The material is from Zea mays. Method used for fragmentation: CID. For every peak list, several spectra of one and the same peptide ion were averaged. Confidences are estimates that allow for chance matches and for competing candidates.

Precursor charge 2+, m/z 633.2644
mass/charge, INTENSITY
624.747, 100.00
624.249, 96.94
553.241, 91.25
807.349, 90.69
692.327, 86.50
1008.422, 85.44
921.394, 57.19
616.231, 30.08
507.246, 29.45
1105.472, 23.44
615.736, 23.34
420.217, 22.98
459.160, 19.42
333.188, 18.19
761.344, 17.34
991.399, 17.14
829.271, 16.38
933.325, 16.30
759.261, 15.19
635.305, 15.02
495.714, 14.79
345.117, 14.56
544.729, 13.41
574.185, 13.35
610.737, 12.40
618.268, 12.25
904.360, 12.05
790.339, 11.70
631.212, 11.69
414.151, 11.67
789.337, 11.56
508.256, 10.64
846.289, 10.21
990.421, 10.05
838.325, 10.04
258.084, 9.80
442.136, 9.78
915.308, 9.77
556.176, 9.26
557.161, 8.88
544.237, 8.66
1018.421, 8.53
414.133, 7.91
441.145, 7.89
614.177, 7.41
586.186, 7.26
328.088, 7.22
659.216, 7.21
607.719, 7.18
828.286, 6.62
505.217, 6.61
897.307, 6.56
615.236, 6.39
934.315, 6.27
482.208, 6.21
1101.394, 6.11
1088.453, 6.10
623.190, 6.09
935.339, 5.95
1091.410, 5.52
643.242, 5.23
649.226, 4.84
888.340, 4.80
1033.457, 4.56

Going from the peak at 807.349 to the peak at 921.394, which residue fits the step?
The difference is 114.045, which corresponds to asparagine (N), residue mass 114.043.

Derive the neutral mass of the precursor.
1264.514 Da; that is (m/z − 1.00728) times 2.

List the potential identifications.
1. C(cam)PSNN(deam)GQSSWK: very high

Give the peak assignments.
b2 at 258.08, y2 at 333.19, b3 at 345.12, PSNN(deam) internal at 414.15, y3 at 420.22, b4-H2O at 441.15, b4-NH3 at 442.14, b4 at 459.16, y9-H2O(2+) at 495.71, y4 at 507.25, y4 13C at 508.26, y10-H2O(2+) at 544.24, y10-NH3(2+) at 544.73, y10(2+) at 553.24, b5-H2O at 556.18, b5-NH3 at 557.16, b5 at 574.19, b6-NH3 at 614.18, precursor-H2O(2+) at 624.25, precursor-NH3(2+) at 624.75, b6 at 631.21, y5 at 635.31, y6 at 692.33, b7 at 759.26, y7-H2O at 789.34, y7-H2O 13C at 790.34, y7 at 807.35, b8-H2O at 828.29, b8-NH3 at 829.27, b8 at 846.29, y8-NH3 at 904.36, b9-H2O at 915.31, y8 at 921.39, b9 at 933.33, b9 13C at 934.32, y9-H2O at 990.42, y9-NH3 at 991.40, y9 at 1008.42, y10-NH3 at 1088.45, b10-H2O at 1101.39, y10 at 1105.47

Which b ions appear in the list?
b2, b3, b4, b5, b6, b7, b8 and b9.

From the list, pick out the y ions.
y2, y3, y4, y5, y6, y7, y8, y9 and y10.